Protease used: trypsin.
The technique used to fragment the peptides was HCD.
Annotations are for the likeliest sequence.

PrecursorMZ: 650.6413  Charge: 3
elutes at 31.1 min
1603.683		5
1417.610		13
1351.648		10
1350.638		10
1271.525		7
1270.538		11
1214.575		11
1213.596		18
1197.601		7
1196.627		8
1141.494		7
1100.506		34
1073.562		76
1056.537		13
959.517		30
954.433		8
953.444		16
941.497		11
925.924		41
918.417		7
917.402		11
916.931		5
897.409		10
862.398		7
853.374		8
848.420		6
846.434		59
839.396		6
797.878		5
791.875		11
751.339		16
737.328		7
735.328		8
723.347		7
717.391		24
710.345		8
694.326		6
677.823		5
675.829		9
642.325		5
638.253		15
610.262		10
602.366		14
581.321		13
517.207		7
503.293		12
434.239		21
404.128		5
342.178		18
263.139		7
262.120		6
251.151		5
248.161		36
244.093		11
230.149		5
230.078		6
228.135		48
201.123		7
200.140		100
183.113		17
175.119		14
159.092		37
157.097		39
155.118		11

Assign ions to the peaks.
b2 157.097 | imm(W) 159.092 | a3 200.140 | b3 228.135 | y2-H2O 230.149 | int EN 244.093 | y2 248.161 | int HI 251.151 | int FN 262.120 | y3 434.239 | y10++ 675.829 | y5 710.345 | b7 737.328 | y6 839.396 | y13-NH3++ 853.374 | y14++ 897.409 | y15-H2O++ 916.931 | y15-NH3++ 917.402 | y15++ 925.924 | y7 953.444 | y8 1100.506 | y9 1213.596 | y10 1350.638 | y10 iso1 1351.648

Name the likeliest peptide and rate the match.
VGAENEHIFNEEFWTK - 99%
Apparently also in the isolation window: NINIEDVTNLR [z=2] - y1 175.119 | b3 342.178 | y4 503.293 | y5 602.366 | y6 717.391 | y7 846.434 | y8 959.517 | y9 1073.562